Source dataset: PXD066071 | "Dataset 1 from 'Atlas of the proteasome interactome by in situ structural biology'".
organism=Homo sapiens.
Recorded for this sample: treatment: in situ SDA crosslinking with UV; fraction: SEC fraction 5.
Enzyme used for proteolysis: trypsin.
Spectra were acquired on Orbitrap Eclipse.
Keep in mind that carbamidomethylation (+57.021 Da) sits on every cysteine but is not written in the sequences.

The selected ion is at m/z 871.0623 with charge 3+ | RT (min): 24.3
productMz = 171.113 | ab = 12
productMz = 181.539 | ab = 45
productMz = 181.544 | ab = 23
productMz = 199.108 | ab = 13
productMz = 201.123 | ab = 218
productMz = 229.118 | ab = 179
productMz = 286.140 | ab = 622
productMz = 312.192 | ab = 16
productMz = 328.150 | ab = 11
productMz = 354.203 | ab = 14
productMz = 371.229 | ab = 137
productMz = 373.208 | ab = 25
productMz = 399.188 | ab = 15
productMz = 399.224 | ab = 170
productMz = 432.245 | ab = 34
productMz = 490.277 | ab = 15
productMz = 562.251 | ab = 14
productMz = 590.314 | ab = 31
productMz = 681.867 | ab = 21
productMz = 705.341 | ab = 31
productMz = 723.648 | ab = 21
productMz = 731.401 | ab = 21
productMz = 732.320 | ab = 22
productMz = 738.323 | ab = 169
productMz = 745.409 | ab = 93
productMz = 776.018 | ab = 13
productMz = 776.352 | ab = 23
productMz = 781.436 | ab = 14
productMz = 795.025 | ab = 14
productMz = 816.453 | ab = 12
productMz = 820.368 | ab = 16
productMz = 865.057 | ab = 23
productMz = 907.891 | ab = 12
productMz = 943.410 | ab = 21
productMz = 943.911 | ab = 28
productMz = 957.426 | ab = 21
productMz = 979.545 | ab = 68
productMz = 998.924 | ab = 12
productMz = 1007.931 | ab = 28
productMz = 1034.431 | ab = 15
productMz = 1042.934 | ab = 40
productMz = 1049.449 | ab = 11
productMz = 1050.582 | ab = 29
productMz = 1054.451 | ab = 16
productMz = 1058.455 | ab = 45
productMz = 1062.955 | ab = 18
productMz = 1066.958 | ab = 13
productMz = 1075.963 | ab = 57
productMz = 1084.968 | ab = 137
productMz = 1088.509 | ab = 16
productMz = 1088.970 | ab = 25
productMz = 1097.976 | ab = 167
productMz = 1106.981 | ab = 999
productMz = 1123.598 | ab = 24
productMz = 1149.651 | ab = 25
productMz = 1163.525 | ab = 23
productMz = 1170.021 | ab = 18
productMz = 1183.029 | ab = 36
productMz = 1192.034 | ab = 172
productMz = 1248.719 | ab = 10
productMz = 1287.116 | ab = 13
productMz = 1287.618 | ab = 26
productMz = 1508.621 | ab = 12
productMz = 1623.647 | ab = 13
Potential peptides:
1. DLGLPTEAYISVEEVHDDGTPTSK and a calcium ion in place of two protons (+37.947 Da), position not fixed by the fragments (90%)
Fragment matches: 1106.981 [y20^2], 286.140 [b3], 201.123 [a2], 229.118 [b2], 1192.034 [y22^2], 399.224 [b4], 1097.976 [y20-H2O^2], 371.229 [a4], 1058.455 [y19^2], 1183.029 [y22-H2O^2], 432.245 [y4], 705.341 [y7], 590.314 [y6], 1007.931 [y18^2], 943.911 [y17^2 M+1], 865.057 [precursor-H2O^3], 1163.525 [y21^2], 776.352 [y21^3 M+1], 957.426 [y9], 943.410 [y17^2], 820.368 [y8], 312.192 [int(LPT)], 399.188 [int(PTEA)], 795.025 [y22^3], 562.251 [int(PTEAY)], 776.018 [y21^3], 199.108 [int(PT)], 171.113 [int(LG)], 998.924 [y18-H2O^2], 907.891 [y16^2], 1049.449 [y19-H2O^2], 328.150 [int(PTE)]